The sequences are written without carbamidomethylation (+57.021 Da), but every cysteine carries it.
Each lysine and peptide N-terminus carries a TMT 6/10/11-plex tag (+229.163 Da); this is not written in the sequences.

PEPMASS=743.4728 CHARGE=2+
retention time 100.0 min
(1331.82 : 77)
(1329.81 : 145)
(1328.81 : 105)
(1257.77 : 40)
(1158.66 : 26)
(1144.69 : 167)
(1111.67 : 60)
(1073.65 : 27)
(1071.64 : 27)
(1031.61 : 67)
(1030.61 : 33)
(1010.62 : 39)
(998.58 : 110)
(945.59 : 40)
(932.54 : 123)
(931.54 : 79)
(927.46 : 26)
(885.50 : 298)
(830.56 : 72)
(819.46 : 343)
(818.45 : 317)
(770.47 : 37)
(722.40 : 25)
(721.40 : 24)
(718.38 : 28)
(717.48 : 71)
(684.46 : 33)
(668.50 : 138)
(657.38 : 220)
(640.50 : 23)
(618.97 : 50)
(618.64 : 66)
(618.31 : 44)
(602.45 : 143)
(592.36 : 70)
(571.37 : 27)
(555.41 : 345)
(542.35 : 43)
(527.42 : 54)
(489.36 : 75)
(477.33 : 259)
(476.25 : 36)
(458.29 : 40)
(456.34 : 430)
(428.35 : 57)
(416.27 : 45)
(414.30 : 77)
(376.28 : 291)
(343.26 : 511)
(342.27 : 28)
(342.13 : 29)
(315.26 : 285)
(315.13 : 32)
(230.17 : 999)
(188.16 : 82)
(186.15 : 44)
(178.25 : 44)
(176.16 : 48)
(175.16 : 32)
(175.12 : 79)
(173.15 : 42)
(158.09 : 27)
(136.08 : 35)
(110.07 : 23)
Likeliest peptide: LLVLPEDTK (99%)
Modifications: only the fixed ones; Calculated monoisotopic mass: 1484.9220 Da; Error: +6.1 ppm; Backbone bonds with an ion: 8 of 8; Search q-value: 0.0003; Protein match: Beta-lactamase domain protein (Dhaf_3607, B8FQT7); Taxon: Desulfitobacterium hafniense; Observed mass: 1484.931 Da
Assignments: cleaved tag at 230.17, a1 at 315.26, internal PED at 342.13, b1 at 343.26, y1 at 376.28, a2 at 428.35, b2 at 456.34, y2 at 477.33, a3 at 527.42, b3 at 555.41, y3 at 592.36, a4 at 640.50, b4 at 668.50, y4 at 721.40, y5 at 818.45, y6 at 931.54, y7 at 1030.61

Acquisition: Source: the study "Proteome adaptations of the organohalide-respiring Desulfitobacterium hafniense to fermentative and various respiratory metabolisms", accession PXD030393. Sample from Desulfitobacterium hafniense DCB-2. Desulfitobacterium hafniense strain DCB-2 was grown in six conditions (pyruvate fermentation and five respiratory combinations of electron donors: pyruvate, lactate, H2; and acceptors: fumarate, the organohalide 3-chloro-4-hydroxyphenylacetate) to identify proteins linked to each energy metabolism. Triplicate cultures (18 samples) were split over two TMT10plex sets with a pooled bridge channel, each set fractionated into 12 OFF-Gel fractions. Sample conditions: strain: DCB-2; material: cells; extract: OFF-Gel peptide fraction; fraction: 01. Proteins were cut into peptides with trypsin. Tandem mass spectra were obtained on Orbitrap Fusion Lumos by means of HCD fragmentation.